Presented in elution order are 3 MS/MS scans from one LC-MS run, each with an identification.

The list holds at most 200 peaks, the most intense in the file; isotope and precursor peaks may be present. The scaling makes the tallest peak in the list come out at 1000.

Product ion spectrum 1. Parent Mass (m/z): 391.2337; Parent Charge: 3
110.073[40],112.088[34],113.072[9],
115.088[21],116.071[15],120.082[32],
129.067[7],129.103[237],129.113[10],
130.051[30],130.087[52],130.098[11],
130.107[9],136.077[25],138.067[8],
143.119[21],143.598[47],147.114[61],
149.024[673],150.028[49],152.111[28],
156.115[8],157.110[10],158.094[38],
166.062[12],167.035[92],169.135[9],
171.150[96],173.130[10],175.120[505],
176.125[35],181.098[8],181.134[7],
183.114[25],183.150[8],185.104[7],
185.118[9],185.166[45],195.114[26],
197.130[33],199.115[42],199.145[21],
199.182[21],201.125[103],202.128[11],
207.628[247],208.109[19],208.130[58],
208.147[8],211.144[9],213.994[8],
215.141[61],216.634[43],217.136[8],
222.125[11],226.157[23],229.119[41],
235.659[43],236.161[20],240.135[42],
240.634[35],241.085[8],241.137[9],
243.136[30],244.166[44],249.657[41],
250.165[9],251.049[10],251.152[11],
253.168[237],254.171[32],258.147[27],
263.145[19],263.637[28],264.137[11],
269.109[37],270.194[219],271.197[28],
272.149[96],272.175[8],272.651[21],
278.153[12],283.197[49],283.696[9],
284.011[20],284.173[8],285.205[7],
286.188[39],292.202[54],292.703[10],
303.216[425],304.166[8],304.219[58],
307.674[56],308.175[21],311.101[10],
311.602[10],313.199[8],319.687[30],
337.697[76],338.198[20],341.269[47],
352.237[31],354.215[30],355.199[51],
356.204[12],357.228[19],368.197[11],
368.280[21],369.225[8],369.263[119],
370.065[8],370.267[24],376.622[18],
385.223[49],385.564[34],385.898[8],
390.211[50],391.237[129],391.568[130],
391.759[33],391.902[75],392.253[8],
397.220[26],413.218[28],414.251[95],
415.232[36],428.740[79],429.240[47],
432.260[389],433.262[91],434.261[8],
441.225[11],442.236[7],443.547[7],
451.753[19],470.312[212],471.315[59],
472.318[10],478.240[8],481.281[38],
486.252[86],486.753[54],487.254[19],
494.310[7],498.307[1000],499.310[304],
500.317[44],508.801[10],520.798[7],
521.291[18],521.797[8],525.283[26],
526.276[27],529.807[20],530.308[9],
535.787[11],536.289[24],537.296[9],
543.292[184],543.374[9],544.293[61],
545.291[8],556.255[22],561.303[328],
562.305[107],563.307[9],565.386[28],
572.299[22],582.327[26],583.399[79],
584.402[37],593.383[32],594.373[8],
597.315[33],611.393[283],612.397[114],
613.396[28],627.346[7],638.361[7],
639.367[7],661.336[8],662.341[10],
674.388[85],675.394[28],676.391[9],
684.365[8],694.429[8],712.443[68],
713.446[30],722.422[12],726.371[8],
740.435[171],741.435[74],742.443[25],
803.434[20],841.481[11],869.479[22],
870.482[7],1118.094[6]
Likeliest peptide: LRVELEEKR
Conf.: secure
Modified residues: none
Explained intensity: 68%
Bonds covered: 8 of 8
From protein: E1A-binding protein p400 (EP400, Q96L91)
Position in protein: 892-900
Taxon: Homo sapiens
Residues whose order the peaks leave open: none
Explained peaks:
175.120	y1
303.216	y2
152.111	y2^2+
432.260	y3
216.634	y3^2+
561.303	y4
674.388	y5
337.697	y5^2+
803.434	y6
451.753	y7^2+
529.807	y8^2+
270.194	b2
369.263	b3
498.307	b4
249.657	b4^2+
611.393	b5
740.435	b6
869.479	b7
157.110	y1-18
158.094	y1-17
285.205	y2-18
286.188	y2-17
143.598	y2-17^2+
414.251	y3-18
415.232	y3-17
207.628	y3-18^2+
543.292	y4-18
272.149	y4-18^2+
520.798	y8-18^2+
521.291	y8-17^2+
253.168	b2-17
352.237	b3-17
481.281	b4-17
593.383	b5-18
722.422	b6-18
341.269	a3
470.312	a4
583.399	a5
712.443	a6
841.481	a7
391.237	parent^3+
201.125	internal VE-28
215.141	internal EL-28
229.119	internal VE
240.135	internal EK-18
243.136	internal EL
258.147	internal EK
385.223	internal RVE
112.088	R-17 immonium
129.113	R immonium
176.125	y1 13C
202.128	internal VE-28 13C
208.130	y3-18^2+ 13C
217.136	y3^2+ 13C
241.137	internal EK-18 13C
254.171	b2-17 13C
271.197	b2 13C
272.651	y4-18^2+ 13C
304.219	y2 13C
338.198	y5^2+ 13C
370.267	b3 13C
391.568	parent^3+ 13C
391.902	parent^3+ 13C2
433.262	y3 13C
471.315	a4 13C
472.318	a4 13C2
499.310	b4 13C
500.317	b4 13C2
521.797	y8-17^2+ 13C
530.308	y8^2+ 13C
544.293	y4-18 13C
545.291	y4-18 13C2
562.305	y4 13C
563.307	y4 13C2
584.402	a5 13C
612.397	b5 13C
613.396	b5 13C2
675.394	y5 13C
713.446	a6 13C
741.435	b6 13C
742.443	b6 13C2
870.482	b7 13C

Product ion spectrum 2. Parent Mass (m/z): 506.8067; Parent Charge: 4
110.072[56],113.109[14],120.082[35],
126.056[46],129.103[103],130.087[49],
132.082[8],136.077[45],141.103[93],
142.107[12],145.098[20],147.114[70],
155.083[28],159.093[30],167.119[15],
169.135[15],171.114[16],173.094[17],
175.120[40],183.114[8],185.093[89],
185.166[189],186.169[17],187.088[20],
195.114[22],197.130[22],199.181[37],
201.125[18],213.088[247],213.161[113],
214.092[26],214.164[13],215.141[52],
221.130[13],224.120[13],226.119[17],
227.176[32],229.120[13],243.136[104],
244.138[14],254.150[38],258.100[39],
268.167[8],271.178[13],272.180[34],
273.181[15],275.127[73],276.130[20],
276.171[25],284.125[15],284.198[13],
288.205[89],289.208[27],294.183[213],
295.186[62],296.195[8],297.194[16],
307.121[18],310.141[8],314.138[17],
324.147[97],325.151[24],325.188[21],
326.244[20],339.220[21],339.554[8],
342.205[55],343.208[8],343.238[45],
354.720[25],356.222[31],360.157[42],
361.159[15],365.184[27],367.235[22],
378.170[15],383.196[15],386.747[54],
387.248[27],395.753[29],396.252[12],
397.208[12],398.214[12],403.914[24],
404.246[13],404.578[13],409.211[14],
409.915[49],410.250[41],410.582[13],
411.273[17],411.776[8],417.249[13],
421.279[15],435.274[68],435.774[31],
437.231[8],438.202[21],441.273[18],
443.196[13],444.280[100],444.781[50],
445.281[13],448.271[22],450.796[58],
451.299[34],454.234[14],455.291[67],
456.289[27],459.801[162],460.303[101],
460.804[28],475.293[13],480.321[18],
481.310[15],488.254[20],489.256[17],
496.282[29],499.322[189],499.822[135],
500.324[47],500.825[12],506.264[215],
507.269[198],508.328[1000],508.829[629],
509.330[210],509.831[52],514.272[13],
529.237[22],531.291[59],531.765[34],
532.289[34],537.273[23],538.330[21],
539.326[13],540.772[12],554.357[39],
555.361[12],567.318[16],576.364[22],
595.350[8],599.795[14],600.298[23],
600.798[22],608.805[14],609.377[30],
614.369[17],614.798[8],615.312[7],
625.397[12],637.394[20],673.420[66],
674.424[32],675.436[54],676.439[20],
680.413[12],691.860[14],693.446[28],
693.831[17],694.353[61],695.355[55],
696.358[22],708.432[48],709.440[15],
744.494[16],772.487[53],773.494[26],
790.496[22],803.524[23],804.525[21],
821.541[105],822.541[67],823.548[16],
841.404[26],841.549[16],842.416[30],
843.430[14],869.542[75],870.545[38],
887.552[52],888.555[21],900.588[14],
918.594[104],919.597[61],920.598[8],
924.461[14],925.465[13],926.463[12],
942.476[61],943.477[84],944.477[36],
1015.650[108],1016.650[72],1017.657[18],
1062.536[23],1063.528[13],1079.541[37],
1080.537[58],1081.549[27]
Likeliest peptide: VLLEVATAPDPPPRPKPVK
Conf.: secure
Modified residues: none
Explained intensity: 23%
Bonds covered: 11 of 18
From protein: Helicase SRCAP (SRCAP, Q6ZRS2)
Position in protein: 973-991
Taxon: Homo sapiens
Residues whose order the peaks leave open: V1-L2, T7-A8, P9-D10, P13-K16, P17-V18
Explained peaks:
147.114	y1
343.238	y3
821.541	y7
411.273	y7^2+
918.594	y8
459.801	y8^2+
1015.650	y9
339.220	y9^3+
614.369	y11^2+
409.915	y11^3+
213.161	b2
326.244	b3
455.291	b4
554.357	b5
625.397	b6
129.103	y1-18
130.087	y1-17
708.432	b7-18
185.166	a2
284.125	internal APD
310.141	internal PDP
342.205	internal LEV
356.222	internal LLE
448.271	internal PPPR
576.364	internal PPRPK
673.420	internal PPPRPK
675.436	internal PRPKPV
186.169	a2 13C
214.164	b2 13C
339.554	y9^3+ 13C
343.208	internal LEV 13C
410.250	y11^3+ 13C
410.582	y11^3+ 13C2
411.776	y7^2+ 13C
456.289	b4 13C
460.303	y8^2+ 13C
460.804	y8^2+ 13C2
555.361	b5 13C
674.424	internal PPPRPK 13C
676.439	internal PRPKPV 13C
709.440	b7-18 13C
822.541	y7 13C
823.548	y7 13C2
919.597	y8 13C
920.598	y8 13C2
1016.650	y9 13C
1017.657	y9 13C2

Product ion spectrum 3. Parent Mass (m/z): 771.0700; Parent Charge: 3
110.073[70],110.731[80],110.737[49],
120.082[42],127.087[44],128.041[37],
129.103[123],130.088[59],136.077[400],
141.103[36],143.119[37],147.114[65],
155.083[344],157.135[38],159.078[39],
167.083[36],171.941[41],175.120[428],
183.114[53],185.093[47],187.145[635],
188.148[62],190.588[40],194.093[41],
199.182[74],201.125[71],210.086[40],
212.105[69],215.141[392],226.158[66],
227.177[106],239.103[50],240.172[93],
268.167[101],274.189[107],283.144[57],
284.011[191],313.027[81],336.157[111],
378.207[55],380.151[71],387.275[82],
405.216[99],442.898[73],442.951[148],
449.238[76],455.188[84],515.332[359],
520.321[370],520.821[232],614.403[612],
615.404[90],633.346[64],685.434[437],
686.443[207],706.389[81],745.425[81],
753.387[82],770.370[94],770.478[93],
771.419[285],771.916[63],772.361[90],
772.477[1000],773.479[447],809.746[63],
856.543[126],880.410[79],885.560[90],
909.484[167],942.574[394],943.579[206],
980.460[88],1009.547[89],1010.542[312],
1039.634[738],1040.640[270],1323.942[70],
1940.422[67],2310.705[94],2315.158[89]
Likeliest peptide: TLYSTNM[+15.9949]ALSSSPGISAVQLVR
Conf.: probable
Modified residues: oxidation on M7
Explained intensity: 54%
Bonds covered: 11 of 21
From protein: Enhancer of polycomb homolog 2 (EPC2, Q52LR7)
Position in protein: 677-698
Taxon: Homo sapiens
Residues whose order the peaks leave open: T1-L2, S4-S12, I15-S16
Explained peaks:
175.120	y1
274.189	y2
387.275	y3
515.332	y4
614.403	y5
685.434	y6
885.560	y8
942.574	y9
1039.634	y10
520.321	y10^2+
215.141	b2
378.207	b3
187.145	a2
127.087	internal PG-28
155.083	internal PG
159.078	internal SA
167.083	internal SP-18
183.114	internal LS-18
185.093	internal SP
201.125	internal LS
268.167	internal PGI
136.077	Y immonium
188.148	a2 13C
520.821	y10^2+ 13C
615.404	y5 13C
686.443	y6 13C
943.579	y9 13C
1040.640	y10 13C

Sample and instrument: Taxon: Homo sapiens. Digestion protease: trypsin. Dissociation method: HCD.